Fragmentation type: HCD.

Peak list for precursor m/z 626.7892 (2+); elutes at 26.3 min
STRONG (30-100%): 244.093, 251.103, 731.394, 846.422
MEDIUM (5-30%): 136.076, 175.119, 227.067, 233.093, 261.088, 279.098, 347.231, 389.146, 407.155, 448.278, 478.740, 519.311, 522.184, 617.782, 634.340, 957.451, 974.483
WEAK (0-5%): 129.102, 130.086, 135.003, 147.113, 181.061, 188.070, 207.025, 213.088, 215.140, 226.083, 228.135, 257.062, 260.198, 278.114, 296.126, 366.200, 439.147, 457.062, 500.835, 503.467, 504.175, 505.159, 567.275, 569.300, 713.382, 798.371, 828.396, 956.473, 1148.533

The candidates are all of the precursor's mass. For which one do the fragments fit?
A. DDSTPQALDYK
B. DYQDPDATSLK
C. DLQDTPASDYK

B, sequence DYQDPDATSLK. Ion matches (b and y): 1 for A, 13 for B and 1 for C.

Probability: 99%
Identified fragments: 129.102 -> y1-H2O, 130.086 -> y1-NH3, 136.076 -> Imm-Y, 147.113 -> y1, 213.088 -> int DP, 244.093 -> int QD, 251.103 -> a2, 260.198 -> y2, 261.088 -> b2-H2O, 279.098 -> b2, 347.231 -> y3, 366.200 -> y7^2, 389.146 -> b3-H2O, 407.155 -> b3, 448.278 -> y4, 478.740 -> y9-H2O^2, 504.175 -> b4-H2O, 505.159 -> b4-NH3, 519.311 -> y5, 522.184 -> b4, 617.782 -> precursor-H2O^2, 634.340 -> y6, 713.382 -> y7-H2O, 731.394 -> y7, 846.422 -> y8, 956.473 -> y9-H2O, 957.451 -> y9-NH3, 974.483 -> y9